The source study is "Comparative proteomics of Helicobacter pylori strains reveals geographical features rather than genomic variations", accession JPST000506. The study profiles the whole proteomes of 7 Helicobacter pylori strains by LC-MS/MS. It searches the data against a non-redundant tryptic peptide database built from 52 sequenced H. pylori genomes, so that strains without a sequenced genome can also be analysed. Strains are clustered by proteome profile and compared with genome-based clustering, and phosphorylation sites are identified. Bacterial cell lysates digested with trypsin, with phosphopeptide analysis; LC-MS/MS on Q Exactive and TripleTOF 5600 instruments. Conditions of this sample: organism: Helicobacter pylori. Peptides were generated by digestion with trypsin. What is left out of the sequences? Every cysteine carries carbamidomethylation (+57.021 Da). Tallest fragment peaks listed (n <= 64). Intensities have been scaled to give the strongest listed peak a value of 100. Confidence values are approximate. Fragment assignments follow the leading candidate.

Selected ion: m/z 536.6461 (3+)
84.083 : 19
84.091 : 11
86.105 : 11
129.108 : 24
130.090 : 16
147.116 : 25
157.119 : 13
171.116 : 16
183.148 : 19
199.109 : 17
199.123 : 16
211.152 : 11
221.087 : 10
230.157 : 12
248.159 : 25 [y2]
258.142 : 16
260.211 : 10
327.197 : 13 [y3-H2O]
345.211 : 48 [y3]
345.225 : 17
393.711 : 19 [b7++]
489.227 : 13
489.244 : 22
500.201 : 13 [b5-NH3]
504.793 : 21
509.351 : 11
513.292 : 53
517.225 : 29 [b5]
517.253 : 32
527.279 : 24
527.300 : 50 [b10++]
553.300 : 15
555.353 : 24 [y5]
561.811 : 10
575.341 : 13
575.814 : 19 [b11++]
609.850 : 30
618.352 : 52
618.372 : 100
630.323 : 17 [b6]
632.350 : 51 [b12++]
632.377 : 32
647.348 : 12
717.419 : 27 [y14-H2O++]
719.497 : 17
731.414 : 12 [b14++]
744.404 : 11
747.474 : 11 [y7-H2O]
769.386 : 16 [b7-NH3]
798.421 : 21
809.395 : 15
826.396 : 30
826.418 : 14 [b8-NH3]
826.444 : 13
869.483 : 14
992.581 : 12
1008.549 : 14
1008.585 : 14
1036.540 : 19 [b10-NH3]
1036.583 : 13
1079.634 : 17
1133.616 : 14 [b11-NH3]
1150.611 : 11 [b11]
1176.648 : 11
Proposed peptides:
  RSGSEIRGPIPLPTK (almost certain)
Modified residues: none
Precursor error: +0.6 ppm
Intensity explained: 32%
Cleavages seen: 8 of 14
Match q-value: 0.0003
Source protein: Small ribosomal subunit protein uS10 (rpsJ, P66328)
Taxon: Helicobacter pylori
Neutral mass: 1606.916 Da
Residues whose order the peaks leave open: R1-E5, G8-I10